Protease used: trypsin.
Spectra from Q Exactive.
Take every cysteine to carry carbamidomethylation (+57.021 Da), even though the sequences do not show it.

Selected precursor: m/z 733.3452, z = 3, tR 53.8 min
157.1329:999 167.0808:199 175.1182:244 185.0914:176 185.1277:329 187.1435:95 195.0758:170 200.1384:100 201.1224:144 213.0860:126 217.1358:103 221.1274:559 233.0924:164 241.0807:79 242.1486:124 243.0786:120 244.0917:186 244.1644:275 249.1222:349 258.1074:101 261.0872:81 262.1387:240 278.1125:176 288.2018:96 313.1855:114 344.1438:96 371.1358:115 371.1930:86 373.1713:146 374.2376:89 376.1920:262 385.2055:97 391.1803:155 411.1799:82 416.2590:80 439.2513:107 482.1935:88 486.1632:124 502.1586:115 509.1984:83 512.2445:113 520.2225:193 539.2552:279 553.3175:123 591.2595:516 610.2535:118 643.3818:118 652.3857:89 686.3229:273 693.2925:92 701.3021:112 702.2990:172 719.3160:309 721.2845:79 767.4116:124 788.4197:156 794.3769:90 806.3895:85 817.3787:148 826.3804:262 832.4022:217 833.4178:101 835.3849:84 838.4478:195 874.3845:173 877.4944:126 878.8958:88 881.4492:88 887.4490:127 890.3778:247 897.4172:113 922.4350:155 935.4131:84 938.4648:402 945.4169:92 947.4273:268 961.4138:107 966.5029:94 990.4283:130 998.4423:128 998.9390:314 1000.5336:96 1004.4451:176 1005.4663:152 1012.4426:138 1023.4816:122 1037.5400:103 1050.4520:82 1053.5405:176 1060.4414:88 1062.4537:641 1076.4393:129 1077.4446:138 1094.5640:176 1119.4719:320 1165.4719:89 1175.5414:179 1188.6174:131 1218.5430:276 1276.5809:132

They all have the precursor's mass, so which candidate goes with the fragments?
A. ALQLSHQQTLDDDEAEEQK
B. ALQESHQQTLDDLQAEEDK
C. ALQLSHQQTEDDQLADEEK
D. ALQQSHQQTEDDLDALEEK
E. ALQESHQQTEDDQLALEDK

It is B, ALQESHQQTLDDLQAEEDK. For the b and y ions, the match counts are 3 for A, 18 for B, 8 for C, 3 for D and 12 for E.

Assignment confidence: secure, 99%
Fragment annotation:
157.1329 → a2
185.1277 → b2
262.1387 → y2
313.1855 → b3
344.1438 → LDD internal
371.1930 → LQE internal
373.1713 → y3-H2O
391.1803 → y3
482.1935 → QESH internal
512.2445 → b9++
520.2225 → y4
591.2595 → y5
701.3021 → y6-H2O
719.3160 → y6
794.3769 → b7
826.3804 → y14-H2O++
832.4022 → y7
835.3849 → y14++
878.8958 → y15++
922.4350 → b8
947.4273 → y8
998.4423 → y17-H2O++
998.9390 → y17-NH3++
1005.4663 → b9-H2O
1023.4816 → b9
1062.4537 → y9
1175.5414 → y10
1276.5809 → y11